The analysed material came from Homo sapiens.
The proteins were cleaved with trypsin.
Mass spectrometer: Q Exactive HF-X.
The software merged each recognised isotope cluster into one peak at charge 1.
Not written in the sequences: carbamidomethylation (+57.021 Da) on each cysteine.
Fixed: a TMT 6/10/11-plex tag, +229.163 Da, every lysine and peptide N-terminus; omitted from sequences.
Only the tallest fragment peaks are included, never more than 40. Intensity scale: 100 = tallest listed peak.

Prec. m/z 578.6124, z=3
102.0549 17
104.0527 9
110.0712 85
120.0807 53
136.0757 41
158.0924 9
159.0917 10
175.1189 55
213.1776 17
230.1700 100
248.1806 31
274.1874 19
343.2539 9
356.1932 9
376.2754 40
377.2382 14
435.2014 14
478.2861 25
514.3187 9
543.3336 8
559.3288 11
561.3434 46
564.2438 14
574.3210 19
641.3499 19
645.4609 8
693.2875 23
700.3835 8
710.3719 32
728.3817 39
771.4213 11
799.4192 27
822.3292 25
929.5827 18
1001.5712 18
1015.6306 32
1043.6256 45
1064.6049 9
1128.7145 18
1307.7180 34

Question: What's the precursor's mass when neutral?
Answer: Taking the proton mass 1.00728 off the m/z and then multiplying by 3 gives 1732.815 Da.

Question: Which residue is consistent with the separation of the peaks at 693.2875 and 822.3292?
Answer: The gap is 129.0417, which matches glutamate (E), residue mass 129.0426.

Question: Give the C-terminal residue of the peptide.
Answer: R (arginine).

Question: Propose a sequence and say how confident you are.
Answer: FTYSALEEEMER (99%)

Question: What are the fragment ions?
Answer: y1 at 175.1189; y3 at 435.2014; y4 at 564.2438; y5 at 693.2875; y6 at 822.3292; b1 at 377.2382; b2 at 478.2861; b3 at 641.3499; b4 at 728.3817; b5 at 799.4192; y1-NH3 at 158.0924; b4-H2O at 710.3719; a4 at 700.3835; a5 at 771.4213; E immonium at 102.0549; M immonium at 104.0527; F immonium at 120.0807; Y immonium at 136.0757; cleaved tag at 230.1700

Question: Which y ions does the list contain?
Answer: y1, y3, y4, y5 and y6.